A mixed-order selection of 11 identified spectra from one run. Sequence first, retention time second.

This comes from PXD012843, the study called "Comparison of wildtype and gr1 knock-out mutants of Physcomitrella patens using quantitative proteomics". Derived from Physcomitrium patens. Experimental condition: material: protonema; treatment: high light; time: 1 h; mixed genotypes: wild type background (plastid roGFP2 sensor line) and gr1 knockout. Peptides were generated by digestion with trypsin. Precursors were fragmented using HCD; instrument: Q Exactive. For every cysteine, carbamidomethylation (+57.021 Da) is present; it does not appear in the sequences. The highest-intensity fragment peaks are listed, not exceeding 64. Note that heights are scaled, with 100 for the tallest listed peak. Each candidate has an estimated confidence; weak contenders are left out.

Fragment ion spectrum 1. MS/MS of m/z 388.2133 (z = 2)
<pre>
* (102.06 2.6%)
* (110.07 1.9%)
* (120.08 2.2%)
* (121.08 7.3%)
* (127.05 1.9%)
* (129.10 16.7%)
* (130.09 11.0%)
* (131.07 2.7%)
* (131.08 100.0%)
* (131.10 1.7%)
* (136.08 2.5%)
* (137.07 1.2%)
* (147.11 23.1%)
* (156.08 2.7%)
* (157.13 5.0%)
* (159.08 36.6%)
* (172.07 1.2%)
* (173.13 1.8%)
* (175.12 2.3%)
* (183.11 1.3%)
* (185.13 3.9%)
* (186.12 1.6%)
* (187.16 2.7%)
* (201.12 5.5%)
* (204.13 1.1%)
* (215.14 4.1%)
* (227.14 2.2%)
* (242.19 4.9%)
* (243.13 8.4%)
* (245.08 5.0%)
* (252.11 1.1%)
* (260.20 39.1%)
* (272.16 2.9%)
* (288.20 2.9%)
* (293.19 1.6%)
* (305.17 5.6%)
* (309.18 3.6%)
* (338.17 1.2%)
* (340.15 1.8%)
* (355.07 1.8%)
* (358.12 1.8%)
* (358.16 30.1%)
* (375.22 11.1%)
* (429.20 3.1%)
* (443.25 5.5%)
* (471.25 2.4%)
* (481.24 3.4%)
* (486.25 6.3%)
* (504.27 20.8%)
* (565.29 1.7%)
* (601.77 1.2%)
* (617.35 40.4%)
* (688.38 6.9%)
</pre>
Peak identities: y1 147.11, y2 260.20, y3 375.22, y4 504.27, y5 617.35, y5(2+) 309.18, y6 688.38, b2 159.08, b3 272.16, y1-H2O 129.10, y1-NH3 130.09, y2-H2O 242.19, y4-H2O 486.25, a2 131.08, int AL-CO 157.13, int AL 185.13, int LE-CO 215.14, int LE 243.13, int ED 245.08, int LED-H2O 340.15, int LED 358.16, int ALED 429.20, int LEDI 471.25, imm(E) 102.06
Putative peptide: SALEDIK, near certain
tR = 60.0 min

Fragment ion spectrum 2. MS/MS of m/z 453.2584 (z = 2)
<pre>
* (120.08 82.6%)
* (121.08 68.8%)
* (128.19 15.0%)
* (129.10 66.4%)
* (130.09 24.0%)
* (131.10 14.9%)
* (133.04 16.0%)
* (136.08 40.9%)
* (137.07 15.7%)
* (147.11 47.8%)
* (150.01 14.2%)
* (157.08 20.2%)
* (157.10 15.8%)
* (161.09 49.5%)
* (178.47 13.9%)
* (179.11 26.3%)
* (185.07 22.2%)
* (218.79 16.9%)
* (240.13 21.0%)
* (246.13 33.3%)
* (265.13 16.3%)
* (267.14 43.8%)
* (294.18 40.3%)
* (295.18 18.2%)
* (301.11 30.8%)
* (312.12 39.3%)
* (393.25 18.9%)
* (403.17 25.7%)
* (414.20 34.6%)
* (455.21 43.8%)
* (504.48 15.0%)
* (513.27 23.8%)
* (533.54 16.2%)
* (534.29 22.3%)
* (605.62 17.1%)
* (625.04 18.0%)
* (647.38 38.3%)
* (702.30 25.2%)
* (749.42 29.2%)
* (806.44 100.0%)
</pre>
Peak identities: y1 147.11, y2 294.18, y3 393.25, y6 749.42, y7 806.44, b2 157.10, b5 513.27, y1-NH3 130.09, a2 129.10, int GDQ 301.11, int GDQL 414.20, imm(F) 120.08
Putative peptide: VGDQLVFK, near certain
tR = 95.9 min

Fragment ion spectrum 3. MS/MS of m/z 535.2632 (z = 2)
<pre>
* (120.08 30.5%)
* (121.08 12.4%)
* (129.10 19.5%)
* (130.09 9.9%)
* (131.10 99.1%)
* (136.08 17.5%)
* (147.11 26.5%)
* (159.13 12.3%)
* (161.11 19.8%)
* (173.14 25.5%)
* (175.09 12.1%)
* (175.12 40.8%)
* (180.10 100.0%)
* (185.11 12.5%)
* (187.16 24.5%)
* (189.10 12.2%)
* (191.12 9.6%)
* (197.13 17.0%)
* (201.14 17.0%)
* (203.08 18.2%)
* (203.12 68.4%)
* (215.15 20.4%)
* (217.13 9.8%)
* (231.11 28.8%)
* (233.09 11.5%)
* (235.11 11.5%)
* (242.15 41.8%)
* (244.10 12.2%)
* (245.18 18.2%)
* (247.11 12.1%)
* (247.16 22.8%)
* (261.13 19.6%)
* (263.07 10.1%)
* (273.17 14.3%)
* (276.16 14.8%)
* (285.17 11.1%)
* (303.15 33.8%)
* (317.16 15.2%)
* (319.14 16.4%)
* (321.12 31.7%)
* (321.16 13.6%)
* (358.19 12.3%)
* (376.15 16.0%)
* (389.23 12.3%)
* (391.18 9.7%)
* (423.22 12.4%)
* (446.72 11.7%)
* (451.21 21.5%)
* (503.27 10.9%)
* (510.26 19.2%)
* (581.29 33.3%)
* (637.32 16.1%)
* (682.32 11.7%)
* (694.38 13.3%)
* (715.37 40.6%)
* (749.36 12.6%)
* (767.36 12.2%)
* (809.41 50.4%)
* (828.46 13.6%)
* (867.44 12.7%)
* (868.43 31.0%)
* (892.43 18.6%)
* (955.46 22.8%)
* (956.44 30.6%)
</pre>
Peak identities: y1 147.11, y2 276.16, y3 423.22, y4 510.26, y5 581.29, y6 694.38, y7 809.41, y8 956.44, b2 261.13, b3 376.15, y1-H2O 129.10, y1-NH3 130.09, b2-CH4SO 197.13, parent-CH4SO(2+) 503.27, imm(F) 120.08
Putative peptide: IM[Oxidation]DIASFEK, near certain
tR = 100.7 min

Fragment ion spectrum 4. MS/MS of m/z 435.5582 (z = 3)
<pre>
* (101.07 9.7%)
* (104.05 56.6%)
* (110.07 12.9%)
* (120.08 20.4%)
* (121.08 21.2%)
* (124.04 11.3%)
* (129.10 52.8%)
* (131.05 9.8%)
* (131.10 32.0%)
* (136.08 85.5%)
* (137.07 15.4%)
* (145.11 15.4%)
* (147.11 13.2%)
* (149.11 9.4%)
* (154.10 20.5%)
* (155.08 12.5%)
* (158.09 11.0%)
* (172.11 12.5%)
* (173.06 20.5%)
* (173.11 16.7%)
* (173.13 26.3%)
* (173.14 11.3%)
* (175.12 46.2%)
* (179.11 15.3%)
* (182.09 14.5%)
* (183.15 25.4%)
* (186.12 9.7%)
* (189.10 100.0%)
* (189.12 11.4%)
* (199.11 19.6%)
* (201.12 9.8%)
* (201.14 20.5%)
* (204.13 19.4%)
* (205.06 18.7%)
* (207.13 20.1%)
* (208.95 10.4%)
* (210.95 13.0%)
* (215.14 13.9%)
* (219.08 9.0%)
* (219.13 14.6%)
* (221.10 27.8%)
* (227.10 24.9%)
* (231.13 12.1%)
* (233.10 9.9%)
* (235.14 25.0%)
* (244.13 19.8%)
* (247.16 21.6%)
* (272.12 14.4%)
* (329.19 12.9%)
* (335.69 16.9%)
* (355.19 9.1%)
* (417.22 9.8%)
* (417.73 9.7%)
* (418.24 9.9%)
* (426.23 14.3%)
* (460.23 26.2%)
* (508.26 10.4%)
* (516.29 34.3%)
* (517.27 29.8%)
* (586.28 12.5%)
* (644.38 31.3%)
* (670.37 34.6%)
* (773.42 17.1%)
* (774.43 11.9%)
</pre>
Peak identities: y1 175.12, y4 417.22, y5 516.29, y6 644.38, y7 773.42, y9(2+) 517.27, b2 173.06, b3 272.12, y1-NH3 158.09, y9-H2O(2+) 508.26, a3 244.13, int PEK 355.19, imm(Y) 136.08
Putative peptide: DGVYPEKVNAGR, near certain
tR = 58.0 min

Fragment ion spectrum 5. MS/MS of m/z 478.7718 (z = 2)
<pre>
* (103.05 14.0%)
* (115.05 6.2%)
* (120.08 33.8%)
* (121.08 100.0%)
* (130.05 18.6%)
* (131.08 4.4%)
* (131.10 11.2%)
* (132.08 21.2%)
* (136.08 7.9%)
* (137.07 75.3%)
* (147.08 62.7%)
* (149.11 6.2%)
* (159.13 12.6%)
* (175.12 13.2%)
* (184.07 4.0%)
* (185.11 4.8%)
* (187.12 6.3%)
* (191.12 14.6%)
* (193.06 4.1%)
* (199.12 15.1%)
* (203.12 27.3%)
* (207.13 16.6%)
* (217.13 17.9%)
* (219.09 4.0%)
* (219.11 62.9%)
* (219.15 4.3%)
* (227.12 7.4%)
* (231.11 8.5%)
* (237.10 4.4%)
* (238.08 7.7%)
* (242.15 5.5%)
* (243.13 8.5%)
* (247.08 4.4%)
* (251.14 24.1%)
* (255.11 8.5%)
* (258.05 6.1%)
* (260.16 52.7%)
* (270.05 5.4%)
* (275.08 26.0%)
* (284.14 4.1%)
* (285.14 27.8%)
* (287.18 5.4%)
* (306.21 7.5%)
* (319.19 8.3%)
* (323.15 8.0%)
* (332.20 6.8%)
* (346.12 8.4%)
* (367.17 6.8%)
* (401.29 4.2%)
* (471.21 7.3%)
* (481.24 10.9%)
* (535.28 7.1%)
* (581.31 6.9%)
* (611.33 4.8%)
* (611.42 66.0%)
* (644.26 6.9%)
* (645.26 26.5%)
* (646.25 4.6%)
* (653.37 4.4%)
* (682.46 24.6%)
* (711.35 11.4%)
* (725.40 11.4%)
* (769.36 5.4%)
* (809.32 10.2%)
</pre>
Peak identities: y1 175.12, y3 401.29, y5 611.42, y5(2+) 306.21, y6 682.46, b2 275.08, b3 346.12, b2-NH3 258.05, a2 247.08
Putative peptide: NCAPIILR, very likely
tR = 90.5 min

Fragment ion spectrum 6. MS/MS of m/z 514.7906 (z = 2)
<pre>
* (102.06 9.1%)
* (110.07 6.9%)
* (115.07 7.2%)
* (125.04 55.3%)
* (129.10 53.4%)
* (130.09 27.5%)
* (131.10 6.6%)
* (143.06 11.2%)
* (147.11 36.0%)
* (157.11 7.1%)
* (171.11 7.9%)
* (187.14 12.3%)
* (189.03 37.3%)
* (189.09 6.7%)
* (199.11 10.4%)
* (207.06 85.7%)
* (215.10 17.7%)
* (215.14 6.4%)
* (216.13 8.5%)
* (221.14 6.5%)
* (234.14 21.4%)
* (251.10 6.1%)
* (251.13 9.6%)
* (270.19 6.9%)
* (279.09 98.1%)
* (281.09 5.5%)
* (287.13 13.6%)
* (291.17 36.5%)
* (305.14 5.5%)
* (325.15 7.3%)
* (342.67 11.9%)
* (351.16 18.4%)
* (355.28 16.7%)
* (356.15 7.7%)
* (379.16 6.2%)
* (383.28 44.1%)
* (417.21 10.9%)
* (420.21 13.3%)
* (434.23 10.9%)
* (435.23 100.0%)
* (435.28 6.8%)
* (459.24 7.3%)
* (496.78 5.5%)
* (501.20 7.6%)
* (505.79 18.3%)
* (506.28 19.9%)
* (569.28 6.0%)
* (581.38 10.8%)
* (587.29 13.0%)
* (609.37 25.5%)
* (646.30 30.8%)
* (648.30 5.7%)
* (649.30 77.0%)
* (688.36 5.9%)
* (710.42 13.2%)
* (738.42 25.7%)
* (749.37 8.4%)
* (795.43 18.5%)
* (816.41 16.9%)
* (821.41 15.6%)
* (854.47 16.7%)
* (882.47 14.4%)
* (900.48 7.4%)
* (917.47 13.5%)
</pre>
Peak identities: y1 147.11, y2 234.14, y3 291.17, y4 420.21, y6 646.30, b2 270.19, b3 383.28, b5 609.37, b6 738.42, b7 795.43, b8 882.47, y1-H2O 129.10, y1-NH3 130.09, y2-H2O 216.13, a3 355.28, a5 581.38, a6 710.42, a8 854.47, parent-H2O(2+) 505.79, int PEE 356.15, imm(E) 102.06, parent-H2O(2+) 13C 506.28
Putative peptide: RLIPEEGSK, near certain
tR = 43.3 min

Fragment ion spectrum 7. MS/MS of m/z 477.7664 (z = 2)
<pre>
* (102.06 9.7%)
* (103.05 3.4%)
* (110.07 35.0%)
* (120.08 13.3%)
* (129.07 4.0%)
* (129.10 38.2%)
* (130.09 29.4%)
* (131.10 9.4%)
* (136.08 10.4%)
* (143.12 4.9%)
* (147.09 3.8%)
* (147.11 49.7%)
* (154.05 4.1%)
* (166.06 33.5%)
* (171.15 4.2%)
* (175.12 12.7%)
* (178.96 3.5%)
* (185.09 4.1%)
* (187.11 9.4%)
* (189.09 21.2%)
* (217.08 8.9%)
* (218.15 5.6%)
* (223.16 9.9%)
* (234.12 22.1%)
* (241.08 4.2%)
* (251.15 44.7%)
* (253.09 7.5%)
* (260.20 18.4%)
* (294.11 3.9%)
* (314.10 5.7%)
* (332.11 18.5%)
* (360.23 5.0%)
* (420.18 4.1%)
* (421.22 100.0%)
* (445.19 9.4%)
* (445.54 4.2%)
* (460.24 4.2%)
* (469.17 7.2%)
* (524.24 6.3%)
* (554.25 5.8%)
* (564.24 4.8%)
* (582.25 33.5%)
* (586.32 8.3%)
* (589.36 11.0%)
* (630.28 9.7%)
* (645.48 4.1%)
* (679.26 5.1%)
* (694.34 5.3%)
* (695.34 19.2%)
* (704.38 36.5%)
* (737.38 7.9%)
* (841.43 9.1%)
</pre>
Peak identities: y1 147.11, y2 260.20, y5 589.36, y6 704.38, y7(2+) 421.22, b2 251.15, b5 582.25, b6 695.34, y1-H2O 129.10, y1-NH3 130.09, b5-H2O 564.24, a2 223.16, a5 554.25, int SE-CO 189.09, int SE 217.08, int HD 253.09, int DSE-H2O 314.10, int DSE 332.11, int DSEI 445.19, int HDSE 469.17, imm(E) 102.06, imm(H) 110.07
Putative peptide: IHDSEILK, near certain
tR = 45.3 min

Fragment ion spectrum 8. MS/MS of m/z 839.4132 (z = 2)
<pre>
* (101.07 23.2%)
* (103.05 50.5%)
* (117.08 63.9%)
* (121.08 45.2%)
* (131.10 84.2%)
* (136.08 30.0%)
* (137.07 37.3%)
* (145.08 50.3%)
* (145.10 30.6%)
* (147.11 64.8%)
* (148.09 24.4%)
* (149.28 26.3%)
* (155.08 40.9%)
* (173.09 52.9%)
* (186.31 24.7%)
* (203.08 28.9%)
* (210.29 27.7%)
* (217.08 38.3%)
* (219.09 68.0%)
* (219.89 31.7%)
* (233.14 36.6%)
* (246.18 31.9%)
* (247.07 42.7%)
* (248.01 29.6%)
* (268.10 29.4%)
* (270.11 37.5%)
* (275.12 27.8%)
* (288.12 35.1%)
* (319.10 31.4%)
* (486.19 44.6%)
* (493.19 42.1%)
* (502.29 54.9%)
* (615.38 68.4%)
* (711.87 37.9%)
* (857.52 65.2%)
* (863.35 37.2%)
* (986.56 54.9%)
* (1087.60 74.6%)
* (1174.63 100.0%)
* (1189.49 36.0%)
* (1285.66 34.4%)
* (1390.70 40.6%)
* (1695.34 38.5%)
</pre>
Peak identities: y1 147.11, y2 246.18, y5 502.29, y6 615.38, y8 857.52, y9 986.56, y10 1087.60, y11 1174.63, y13 1390.70, b2 173.09, b3 288.12, y12-H2O 1285.66, b2-H2O 155.08, b3-H2O 270.11, b5-H2O 486.19, a2 145.10, int TD 217.08
Putative peptide: ATDSESTEEILNAAVK, near certain
tR = 129.4 min

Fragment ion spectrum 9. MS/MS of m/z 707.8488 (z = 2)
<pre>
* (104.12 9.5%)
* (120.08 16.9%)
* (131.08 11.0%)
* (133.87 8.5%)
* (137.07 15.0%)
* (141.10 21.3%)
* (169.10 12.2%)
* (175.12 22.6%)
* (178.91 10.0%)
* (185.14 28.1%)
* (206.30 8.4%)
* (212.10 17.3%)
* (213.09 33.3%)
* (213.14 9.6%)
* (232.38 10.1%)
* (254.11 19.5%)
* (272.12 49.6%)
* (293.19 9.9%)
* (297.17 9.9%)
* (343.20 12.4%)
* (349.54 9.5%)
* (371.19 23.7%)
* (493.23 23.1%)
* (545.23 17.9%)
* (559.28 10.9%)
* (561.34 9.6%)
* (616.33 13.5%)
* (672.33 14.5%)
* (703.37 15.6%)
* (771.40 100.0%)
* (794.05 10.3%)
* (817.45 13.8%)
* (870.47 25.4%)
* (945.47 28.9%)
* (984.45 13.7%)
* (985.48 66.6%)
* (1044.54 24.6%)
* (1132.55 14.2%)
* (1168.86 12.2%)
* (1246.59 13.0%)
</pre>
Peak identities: y1 175.12, y6 771.40, y7 870.47, y8 985.48, y9 1132.55, y10 1246.59, y11(2+) 672.33, b2 169.10, b5 545.23, a2 141.10, int PN 212.10, int QEL 371.19, imm(F) 120.08
Putative peptide: APNFDVPEQELR, near certain
tR = 123.8 min

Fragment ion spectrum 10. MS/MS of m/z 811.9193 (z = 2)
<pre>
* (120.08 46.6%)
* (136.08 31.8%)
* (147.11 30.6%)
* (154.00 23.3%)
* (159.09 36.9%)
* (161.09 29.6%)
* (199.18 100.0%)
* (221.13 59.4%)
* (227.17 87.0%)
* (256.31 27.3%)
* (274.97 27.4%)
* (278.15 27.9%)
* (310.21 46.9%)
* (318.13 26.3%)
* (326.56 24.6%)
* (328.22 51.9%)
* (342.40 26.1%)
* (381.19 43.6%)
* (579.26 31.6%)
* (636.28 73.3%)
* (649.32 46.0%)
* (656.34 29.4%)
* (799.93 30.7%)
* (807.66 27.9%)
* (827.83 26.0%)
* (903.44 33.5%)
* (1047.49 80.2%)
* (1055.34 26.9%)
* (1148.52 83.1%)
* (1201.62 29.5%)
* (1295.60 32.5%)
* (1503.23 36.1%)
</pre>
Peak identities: y1 147.11, y2 278.15, y4 579.26, y5 636.28, y8 903.44, y10 1047.49, y12 1295.60, b2 227.17, b3 328.22, b3-H2O 310.21, a2 199.18, imm(F) 120.08, imm(W) 159.09
Putative peptide: LLTFTGSGPIGWDMK, near certain
tR = 165.7 min

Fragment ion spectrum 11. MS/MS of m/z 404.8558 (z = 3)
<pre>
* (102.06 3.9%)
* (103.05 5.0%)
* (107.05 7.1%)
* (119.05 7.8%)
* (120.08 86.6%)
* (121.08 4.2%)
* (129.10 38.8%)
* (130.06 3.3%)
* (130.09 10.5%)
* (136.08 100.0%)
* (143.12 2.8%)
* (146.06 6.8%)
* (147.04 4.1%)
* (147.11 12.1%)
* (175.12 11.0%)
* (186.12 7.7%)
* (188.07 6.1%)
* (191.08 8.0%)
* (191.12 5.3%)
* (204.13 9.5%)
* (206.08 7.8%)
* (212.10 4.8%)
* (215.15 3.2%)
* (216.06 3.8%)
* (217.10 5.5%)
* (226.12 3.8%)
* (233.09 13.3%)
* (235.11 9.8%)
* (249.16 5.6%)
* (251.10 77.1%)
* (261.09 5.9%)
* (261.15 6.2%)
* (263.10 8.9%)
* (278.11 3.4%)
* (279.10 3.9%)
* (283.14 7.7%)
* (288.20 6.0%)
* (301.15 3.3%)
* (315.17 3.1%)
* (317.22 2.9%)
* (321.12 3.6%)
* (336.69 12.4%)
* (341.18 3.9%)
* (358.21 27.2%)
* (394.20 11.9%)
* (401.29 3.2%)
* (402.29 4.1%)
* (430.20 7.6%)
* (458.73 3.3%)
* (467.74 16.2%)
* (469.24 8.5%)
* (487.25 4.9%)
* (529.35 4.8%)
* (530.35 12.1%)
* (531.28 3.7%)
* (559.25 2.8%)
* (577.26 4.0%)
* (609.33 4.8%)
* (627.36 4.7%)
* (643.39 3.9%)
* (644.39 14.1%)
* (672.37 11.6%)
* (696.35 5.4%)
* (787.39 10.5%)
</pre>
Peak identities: y1 147.11, y2 261.15, y3 358.21, y4 487.25, y6 672.37, y6(2+) 336.69, y7 787.39, y7(2+) 394.20, y8(2+) 467.74, b2 279.10, y1-H2O 129.10, y1-NH3 130.09, y3-NH3 341.18, y4-H2O 469.24, y8-H2O(2+) 458.73, b2-H2O 261.09, a2 251.10, int GK 186.12, int PN 212.10, int FD-CO 235.11, int FD 263.10, int DGK 301.15, int GKE 315.17, imm(E) 102.06, imm(F) 120.08, imm(Y) 136.08
Putative peptide: DYFDGKEPNK, near certain
tR = 60.8 min